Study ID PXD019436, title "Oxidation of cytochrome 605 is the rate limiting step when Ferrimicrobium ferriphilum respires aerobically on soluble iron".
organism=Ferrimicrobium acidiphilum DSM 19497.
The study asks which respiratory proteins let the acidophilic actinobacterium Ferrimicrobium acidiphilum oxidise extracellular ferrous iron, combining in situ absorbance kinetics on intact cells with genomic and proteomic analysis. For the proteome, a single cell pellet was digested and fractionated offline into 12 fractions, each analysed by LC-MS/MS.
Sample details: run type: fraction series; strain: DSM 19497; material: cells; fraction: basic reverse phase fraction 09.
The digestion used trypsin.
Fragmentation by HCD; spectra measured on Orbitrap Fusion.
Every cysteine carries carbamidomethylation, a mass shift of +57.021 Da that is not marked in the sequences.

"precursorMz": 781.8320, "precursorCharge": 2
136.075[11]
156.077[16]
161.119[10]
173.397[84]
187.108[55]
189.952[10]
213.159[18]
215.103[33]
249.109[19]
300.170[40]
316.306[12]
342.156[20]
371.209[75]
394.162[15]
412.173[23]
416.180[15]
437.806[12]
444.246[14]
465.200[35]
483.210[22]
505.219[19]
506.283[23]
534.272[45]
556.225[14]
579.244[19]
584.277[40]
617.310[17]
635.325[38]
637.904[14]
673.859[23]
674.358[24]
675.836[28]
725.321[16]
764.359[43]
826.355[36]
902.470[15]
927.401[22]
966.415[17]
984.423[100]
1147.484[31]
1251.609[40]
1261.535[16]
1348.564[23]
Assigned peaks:
y8 984.423
a2 187.108
y6 826.355
b2 215.103
y9 1147.484
y11 1348.564
y7 927.401
y2 342.156
y3 505.219
b5 579.244
y8-18 966.415
y1 156.077
y10 1261.535
b4 416.180
imm Y 136.075
Top candidate: DVSNYGTTGYYWH, 99%
Modifications: none
Formula: C72H91N17O23
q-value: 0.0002
Neutral mass: 1561.649 Da
Peptide ends: one end was not made by the enzyme